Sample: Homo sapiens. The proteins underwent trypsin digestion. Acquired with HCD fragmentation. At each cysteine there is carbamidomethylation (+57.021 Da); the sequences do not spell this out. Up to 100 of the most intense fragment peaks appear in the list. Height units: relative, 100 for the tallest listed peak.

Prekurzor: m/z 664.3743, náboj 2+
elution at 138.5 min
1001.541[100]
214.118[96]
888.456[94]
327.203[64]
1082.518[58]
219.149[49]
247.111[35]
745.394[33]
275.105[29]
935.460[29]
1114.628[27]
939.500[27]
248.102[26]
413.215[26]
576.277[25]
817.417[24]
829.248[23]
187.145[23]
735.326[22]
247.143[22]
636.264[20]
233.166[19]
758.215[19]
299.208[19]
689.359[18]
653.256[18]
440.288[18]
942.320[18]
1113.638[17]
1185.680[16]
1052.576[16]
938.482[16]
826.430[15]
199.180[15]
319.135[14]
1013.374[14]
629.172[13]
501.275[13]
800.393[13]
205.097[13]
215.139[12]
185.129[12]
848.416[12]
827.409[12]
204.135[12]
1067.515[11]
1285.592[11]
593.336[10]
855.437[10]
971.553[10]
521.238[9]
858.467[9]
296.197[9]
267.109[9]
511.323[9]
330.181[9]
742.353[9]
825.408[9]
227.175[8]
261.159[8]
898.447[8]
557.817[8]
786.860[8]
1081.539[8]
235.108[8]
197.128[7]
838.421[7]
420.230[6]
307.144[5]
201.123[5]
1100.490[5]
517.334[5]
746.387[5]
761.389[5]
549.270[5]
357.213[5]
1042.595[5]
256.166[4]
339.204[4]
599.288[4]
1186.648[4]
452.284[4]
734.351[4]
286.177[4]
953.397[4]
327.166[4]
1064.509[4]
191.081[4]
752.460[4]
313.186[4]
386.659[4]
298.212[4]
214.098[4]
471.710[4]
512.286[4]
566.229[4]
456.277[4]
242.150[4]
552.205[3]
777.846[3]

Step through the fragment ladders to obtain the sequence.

Since the precursor at m/z 664.3743 has charge 2+, its neutral mass is 1326.734 Da.

Series: y; read from: C-terminus; start: water plus a proton (19.018):
y ion 413.215: +394.197 = an unread stretch
y ion 576.277: +163.062 = Y
y ion 689.359: +113.082 = L/I
y ion 817.417: +128.058 = Q
y ion 888.456: +71.039 = A
y ion 1001.541: +113.085 = L/I
y ion 1114.628: +113.087 = L/I
From the final y ion to the full peptide (MH+): 213.11 = possibly G + R, or N + V (order not shown)

b series, reading in from the N-terminus, initial value a proton (1.007):
b2 214.118: +213.111 = possibly G + R, or N + V (order not shown)
b3 327.203: +113.085 = L/I
b4 440.288: +113.085 = L/I
b5 511.323: +71.035 = A
b7 752.460: +241.137 = possibly L/I + Q (order not shown)
b9 1052.576: +300.116 = possibly H + Y, or N + W (order not shown)
How far from the last b ion to MH+ minus water? 257.15 = possibly E + K, or R + T (order not shown)

Given the precursor mass, the b ion at 1052.576 and the y ion at 413.215 break bonds that are 137.04 apart: H

The steps fix [213.111]LLAQLYH[257.15], where a mass stands for residues that they leave open. Each L may be isoleucine.

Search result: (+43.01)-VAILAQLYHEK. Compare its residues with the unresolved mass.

- (+43.01)-VA: calculated 213.111, observed 213.111
- EK: calculated 257.138, observed 257.15
Total: 1326.730 Da calculated, 1326.734 Da from the precursor.

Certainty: secure
Peak assignments:
214.118,b2
298.212,AIL internal
299.208,a3
313.186,LAQ internal
327.203,b3
413.215,y3
440.288,b4
501.275,y8^2+
511.323,b5
557.817,y9^2+
576.277,y4
593.336,y10^2+
689.359,y5
752.460,b7
800.393,y6-17
817.417,y6
888.456,y7
1001.541,y8
1052.576,b9
1114.628,y9